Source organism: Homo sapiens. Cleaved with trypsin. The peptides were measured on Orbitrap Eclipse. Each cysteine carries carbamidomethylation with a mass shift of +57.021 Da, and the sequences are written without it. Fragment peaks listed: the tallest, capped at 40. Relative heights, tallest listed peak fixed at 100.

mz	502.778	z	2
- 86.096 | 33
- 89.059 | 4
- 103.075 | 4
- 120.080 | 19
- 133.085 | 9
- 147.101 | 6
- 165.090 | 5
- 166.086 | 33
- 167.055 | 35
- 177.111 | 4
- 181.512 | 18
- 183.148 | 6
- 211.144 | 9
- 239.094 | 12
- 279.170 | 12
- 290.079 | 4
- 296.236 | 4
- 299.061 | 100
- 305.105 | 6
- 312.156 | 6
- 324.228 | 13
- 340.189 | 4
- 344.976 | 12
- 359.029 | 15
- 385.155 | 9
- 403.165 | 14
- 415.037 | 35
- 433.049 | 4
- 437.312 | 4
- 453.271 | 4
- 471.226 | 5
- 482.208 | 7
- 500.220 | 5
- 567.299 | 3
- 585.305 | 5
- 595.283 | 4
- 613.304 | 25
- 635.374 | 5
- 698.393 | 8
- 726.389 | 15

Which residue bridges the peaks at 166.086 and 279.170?
The residue mass of leucine or isoleucine (L/I) is 113.084, which matches the gap of 113.084.

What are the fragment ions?
166.086 y1 | 279.170 y2 | 290.079 b2 | 403.165 b3 | 500.220 b4 | 613.304 b5 | 726.389 b6 | 385.155 b3-H2O | 482.208 b4-H2O | 595.283 b5-H2O | 585.305 a5 | 698.393 a6 | 324.228 int(LPL) | 437.312 int(LPLI) | 86.096 L/I immonium | 120.080 F immonium

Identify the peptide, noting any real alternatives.
ECLPLIIF
Conf.: 99%

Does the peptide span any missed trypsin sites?
Missed cleavages: none.

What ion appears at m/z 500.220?
Peak m/z 500.220 -> b4: the first 4 residues (ECLP), charge 1+.

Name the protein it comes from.
Small ribosomal subunit protein eS4, X isoform (RPS4X, P62701), residues 40 to 47.